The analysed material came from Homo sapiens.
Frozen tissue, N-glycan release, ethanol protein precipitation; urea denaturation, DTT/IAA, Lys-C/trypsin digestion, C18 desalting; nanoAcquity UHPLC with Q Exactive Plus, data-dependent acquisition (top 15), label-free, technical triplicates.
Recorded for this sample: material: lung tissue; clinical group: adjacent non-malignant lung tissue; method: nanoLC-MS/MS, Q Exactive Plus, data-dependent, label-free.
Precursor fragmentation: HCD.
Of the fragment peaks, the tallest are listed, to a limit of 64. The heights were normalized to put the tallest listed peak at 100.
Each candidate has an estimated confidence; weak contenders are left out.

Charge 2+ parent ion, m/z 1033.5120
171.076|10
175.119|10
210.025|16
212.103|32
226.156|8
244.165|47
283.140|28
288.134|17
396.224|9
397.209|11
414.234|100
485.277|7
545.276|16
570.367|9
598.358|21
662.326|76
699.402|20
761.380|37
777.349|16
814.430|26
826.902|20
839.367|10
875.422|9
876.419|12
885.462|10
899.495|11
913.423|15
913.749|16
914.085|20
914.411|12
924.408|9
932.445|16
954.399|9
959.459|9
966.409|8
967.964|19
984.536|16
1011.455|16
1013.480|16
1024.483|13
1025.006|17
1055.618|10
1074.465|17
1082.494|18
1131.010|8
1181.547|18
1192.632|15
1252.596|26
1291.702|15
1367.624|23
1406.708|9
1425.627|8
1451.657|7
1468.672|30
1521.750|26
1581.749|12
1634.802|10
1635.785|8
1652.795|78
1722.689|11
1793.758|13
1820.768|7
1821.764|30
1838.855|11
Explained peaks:
internal PN 212.103
internal PNA 283.140
b4-H2O 396.224
b4-NH3 397.209
b4 414.234
b5 485.277
y5 545.276
b6 598.358
b7 699.402
b15 2+ 761.380
b8 814.430
b16 2+ 826.902
b17 2+ 875.422
b9 885.462
b18 2+ 932.445
b19-NH3 2+ 959.459
b19 2+ 967.964
b10 984.536
y9 1011.455
parent-NH3 2+ 1025.006
y10 1082.494
y11 1181.547
b12 1192.632
y12 1252.596
b13 1291.702
y13 1367.624
y14-NH3 1451.657
y14 1468.672
b15 1521.750
y15 1581.749
b16 1652.795
y18 1838.855
Shortlist:
  KVADALTN[Deamidated]AVAHVDDMPNAL [99%]
From protein: Hemoglobin subunit alpha (HBA1, P69905)
Protein positions: 62-81
Taxon: Homo sapiens
Residues the ladder does not order: K1-V2, A3-D4